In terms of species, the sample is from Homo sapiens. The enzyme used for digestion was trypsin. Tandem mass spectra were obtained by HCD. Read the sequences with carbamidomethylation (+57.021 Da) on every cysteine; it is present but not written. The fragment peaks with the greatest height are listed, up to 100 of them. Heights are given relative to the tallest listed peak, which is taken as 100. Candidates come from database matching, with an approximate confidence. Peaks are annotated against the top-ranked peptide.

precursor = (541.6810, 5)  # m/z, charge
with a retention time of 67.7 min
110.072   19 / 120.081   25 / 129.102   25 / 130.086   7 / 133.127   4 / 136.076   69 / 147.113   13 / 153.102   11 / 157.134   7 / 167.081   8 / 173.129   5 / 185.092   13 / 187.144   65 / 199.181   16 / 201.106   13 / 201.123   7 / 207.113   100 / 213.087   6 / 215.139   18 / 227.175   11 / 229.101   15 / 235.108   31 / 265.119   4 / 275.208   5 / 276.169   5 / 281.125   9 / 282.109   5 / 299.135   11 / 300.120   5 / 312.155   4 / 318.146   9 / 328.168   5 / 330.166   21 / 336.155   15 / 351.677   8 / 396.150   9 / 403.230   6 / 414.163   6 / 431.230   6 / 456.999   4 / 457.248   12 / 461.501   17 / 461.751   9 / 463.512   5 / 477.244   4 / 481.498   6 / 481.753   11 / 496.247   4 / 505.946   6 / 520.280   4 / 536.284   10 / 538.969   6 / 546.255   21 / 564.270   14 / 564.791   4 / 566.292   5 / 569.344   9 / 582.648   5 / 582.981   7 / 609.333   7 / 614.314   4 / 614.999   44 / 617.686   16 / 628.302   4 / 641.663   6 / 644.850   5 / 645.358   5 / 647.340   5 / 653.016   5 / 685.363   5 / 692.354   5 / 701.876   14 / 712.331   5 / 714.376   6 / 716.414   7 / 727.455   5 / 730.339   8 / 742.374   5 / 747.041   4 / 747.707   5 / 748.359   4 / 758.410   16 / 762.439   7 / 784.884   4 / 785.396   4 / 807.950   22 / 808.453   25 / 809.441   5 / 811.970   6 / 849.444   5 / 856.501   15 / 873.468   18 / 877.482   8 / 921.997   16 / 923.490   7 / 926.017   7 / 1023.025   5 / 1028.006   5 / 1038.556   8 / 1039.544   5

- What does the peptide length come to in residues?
  23 residues.

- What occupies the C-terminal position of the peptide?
  It is lysine (K).

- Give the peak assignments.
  {"147.113": "y1", "275.208": "y2", "569.344": "y4", "716.414": "y5", "1038.556": "y8", "644.850": "y10++", "701.876": "y11++", "758.410": "y12++", "505.946": "y12+++", "807.950": "y13++", "538.969": "y13+++", "873.468": "y14++", "582.648": "y14+++", "921.997": "y15++", "614.999": "y15+++", "653.016": "y16+++", "714.376": "y18+++", "235.108": "b2", "336.155": "b3", "564.270": "b5", "748.359": "b7", "129.102": "y1-H2O", "130.086": "y1-NH3", "318.146": "b3-H2O", "431.230": "b4-H2O", "546.255": "b5-H2O", "730.339": "b7-H2O", "207.113": "a2", "167.081": "int(PS-H2O)", "185.092": "int(PS)", "187.144": "int(TI-CO)", "201.106": "int(PM-CO)", "213.087": "int(DP)", "215.139": "int(TI)", "229.101": "int(PM)", "265.119": "int(YT)", "276.169": "int(FK)", "281.125": "int(PSN-H2O)", "282.109": "int(DPS-H2O)", "299.135": "int(PSN)", "300.120": "int(DPS)", "312.155": "int(TID-H2O)", "328.168": "int(PMV)", "330.166": "int(TID)", "414.163": "int(DPSN)", "692.354": "int(PMVLNH)", "110.072": "imm. H", "120.081": "imm. F", "136.076": "imm. Y", "582.981": "y14+++ 13C", "645.358": "y10++ 13C", "808.453": "y13++ 13C"}

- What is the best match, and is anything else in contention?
  AYTIDPSNPMVLNHLANHFFFKK
How sure: confident, 99%

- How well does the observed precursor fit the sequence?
  Taking 541.6799 as the calculated m/z, the error equals +2.0 ppm.